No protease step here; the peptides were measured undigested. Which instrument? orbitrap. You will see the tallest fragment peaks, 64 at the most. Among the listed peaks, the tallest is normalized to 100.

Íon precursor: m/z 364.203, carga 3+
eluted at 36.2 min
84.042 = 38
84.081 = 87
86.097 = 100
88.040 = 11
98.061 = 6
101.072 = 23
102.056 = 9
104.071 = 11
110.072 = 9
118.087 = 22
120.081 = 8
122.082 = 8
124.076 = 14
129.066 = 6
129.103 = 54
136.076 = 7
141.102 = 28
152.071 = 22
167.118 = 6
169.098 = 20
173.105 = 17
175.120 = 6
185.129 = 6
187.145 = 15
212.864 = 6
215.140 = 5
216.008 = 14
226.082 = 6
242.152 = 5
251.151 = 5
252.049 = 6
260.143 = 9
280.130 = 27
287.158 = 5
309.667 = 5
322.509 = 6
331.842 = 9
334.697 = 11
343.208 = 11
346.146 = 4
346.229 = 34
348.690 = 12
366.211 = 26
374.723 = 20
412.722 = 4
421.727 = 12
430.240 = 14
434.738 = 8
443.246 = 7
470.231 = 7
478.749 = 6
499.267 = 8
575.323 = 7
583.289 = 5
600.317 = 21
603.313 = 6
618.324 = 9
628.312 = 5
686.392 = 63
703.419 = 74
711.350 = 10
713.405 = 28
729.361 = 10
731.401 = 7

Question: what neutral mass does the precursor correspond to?
1089.587 Da; that is (m/z − 1.00728) times 3.

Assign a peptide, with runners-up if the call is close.
KMKETLQNV, 99%

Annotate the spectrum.
- K-NH3 immonium, 84.081
- L/I immonium, 86.097
- Q immonium, 101.072
- E immonium, 102.056
- y1, 118.087
- b2, 260.143
- b5++, 309.667
- b6++, 366.211
- b7-NH3++, 421.727
- b7++, 430.240
- b8-NH3++, 478.749
- b4-H2O, 499.267
- b5-H2O, 600.317
- b5, 618.324
- b6-H2O, 713.405

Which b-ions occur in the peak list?
b2, b5, b6 and b7.

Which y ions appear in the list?
y1.

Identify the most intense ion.
The ion L/I immonium accounts for m/z 86.097: the immonium ion of leucine or isoleucine.